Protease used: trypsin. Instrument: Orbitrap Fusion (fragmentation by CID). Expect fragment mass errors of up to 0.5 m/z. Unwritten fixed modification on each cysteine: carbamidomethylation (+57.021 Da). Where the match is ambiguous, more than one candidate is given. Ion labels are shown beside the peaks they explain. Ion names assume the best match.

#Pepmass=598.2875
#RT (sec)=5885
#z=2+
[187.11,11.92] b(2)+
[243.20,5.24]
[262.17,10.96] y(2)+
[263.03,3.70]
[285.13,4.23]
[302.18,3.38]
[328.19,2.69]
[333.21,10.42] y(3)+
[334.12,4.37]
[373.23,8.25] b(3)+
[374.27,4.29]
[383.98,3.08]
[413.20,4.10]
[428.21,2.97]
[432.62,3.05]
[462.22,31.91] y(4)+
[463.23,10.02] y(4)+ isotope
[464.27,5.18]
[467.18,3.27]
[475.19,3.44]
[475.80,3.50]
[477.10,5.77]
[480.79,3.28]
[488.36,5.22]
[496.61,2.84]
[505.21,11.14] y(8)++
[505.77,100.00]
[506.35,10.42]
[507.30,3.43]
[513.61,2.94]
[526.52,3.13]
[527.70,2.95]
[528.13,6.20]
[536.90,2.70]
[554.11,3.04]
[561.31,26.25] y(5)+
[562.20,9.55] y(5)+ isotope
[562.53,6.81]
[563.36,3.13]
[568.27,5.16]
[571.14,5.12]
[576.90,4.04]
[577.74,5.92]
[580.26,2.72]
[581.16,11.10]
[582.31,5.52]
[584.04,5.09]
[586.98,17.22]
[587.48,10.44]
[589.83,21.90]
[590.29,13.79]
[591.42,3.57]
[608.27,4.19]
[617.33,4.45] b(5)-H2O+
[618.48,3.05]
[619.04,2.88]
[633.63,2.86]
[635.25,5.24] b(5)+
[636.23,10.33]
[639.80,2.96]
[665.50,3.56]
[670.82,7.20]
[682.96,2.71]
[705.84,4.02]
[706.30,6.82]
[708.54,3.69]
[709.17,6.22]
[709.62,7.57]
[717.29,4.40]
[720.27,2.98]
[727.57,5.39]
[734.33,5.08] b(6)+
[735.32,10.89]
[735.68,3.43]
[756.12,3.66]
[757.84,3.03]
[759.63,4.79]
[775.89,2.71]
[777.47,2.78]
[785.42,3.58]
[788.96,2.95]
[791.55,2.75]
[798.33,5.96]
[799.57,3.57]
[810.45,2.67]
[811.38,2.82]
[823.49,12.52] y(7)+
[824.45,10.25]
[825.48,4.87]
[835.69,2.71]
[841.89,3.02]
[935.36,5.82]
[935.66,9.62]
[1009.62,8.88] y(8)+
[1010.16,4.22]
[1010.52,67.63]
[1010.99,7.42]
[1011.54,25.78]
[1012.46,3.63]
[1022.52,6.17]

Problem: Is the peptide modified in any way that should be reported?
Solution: Nope.

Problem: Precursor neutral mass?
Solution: Subtract 1.00728 from the m/z and multiply the result by 2: 1194.560 Da.

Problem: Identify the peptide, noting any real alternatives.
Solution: SVWDFVEASR (confidence 99%)

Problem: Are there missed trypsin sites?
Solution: Missed cleavages: none.

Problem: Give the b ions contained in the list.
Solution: b2, b3, b5 and b6.

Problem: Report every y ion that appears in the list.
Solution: y2, y3, y4, y5, y7 and y8.

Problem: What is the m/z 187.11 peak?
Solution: m/z 187.11 is identified as b(2)+, representing the first 2 residues (SV), charge 1+.